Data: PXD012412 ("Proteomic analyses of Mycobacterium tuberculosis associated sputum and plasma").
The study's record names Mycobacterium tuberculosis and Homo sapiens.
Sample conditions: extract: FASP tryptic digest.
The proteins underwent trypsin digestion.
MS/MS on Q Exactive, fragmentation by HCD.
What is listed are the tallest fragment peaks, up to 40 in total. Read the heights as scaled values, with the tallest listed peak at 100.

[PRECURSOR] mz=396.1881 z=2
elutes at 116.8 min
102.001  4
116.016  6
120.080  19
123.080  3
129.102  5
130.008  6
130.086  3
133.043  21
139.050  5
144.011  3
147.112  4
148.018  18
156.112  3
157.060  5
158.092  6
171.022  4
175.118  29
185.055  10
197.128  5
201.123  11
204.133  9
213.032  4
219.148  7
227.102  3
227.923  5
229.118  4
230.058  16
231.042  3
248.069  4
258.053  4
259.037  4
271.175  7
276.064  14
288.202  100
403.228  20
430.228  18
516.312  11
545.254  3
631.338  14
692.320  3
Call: AGEMDIR, 75% / DAMADIR, 10% / something unlisted, 15%
Explained peaks, taking the likeliest candidate: y1 = 175.118, y2 = 288.202, y3 = 403.228, y1-NH3 = 158.092, y2-NH3 = 271.175